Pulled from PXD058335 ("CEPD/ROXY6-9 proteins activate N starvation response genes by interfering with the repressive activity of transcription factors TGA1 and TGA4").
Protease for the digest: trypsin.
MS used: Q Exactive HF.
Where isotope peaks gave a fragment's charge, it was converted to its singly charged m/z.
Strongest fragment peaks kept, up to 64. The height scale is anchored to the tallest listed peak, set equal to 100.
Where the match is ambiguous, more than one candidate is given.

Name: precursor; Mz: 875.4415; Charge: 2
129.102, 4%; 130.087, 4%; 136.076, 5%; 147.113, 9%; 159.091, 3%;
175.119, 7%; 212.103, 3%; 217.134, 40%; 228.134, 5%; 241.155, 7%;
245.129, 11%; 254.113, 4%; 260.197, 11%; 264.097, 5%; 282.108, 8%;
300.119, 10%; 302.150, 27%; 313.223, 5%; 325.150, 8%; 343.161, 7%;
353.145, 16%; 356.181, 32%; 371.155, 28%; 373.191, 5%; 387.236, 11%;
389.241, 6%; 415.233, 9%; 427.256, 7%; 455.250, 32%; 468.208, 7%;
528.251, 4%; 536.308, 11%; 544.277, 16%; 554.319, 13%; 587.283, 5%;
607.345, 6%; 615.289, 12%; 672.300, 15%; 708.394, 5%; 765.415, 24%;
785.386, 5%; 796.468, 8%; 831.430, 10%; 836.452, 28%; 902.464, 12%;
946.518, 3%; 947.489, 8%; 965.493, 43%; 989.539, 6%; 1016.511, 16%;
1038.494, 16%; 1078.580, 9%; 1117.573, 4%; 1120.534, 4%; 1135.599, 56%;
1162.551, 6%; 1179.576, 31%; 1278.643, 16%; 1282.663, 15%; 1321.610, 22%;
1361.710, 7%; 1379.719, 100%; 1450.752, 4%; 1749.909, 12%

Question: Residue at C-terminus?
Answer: Lysine, i.e. K.

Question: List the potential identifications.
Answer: (pyro)-QTSAPFGLEAGTAFELK 99%

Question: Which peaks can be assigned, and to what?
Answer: y1-18 at 129.102, y1-17 at 130.087, y1 at 147.113, int PF-28 at 217.134, int PF at 245.129, y2 at 260.197, b3-18 at 282.108, b3 at 300.119, int PFG at 302.150, a4 at 343.161, b4-18 at 353.145, b4 at 371.155, y3 at 389.241, int PFGL at 415.233, b5 at 468.208, y4 at 536.308, int PFGLE at 544.277, y5 at 607.345, b7 at 672.300, y6 at 708.394, y7 at 765.415, b8 at 785.386, y8 at 836.452, y9-18 at 947.489, y9 at 965.493, y10 at 1078.580, y11 at 1135.599, y12 at 1282.663, y13-18 at 1361.710, y13 at 1379.719, y14 at 1450.752

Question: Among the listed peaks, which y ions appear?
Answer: y1, y2, y3, y4, y5, y6, y7, y8, y9, y10, y11, y12, y13 and y14.

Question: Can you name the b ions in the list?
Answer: b3, b4, b5, b7 and b8.